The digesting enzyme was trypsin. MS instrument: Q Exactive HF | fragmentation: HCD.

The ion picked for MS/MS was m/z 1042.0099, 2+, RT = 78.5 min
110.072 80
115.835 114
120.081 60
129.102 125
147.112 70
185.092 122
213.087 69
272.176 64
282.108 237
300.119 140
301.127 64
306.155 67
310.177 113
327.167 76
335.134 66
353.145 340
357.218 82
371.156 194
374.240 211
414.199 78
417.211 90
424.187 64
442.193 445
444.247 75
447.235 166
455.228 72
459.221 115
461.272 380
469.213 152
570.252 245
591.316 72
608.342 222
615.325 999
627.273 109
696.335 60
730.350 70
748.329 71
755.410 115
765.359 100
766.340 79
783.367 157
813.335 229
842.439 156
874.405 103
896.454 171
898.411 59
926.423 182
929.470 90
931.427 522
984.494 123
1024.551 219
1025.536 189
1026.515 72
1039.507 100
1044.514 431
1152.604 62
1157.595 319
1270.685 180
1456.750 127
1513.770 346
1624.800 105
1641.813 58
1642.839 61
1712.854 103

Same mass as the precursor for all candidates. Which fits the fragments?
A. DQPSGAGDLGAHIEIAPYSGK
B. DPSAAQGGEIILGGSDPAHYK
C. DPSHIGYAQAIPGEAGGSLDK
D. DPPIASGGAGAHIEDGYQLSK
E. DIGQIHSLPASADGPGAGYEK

B fits best.

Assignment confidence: almost certain, 99%
Peak labels:
y1 +K	147.112
y2 +Y	310.177
y3 +H	447.235
y5 +PA	615.325
y6 +D	730.350
y8 +GS	874.405
y9 +G	931.427
y10 +L	1044.514
y11 +I	1157.595
y12 +I	1270.685
y14 +GE	1456.750
y15 +G	1513.770
y16 +Q	1641.813
y17 +A	1712.854
y20++ +PSA	984.494
b2 +DP	213.087
b3 +S	300.119
b4 +A	371.156
b5 +A	442.193
b6 +Q	570.252
b7 +G	627.273
b9 +GE	813.335
b10 +I	926.423
b11 +I	1039.507
y1-H2O	129.102
y16-NH3	1624.800
b3-H2O	282.108
b4-H2O	353.145
b5-H2O	424.187
a2	185.092
a5	414.199
internal HY	301.127
internal PAH	306.155
internal PSAA	327.167
internal PSAAQ	455.228
immonium H	110.072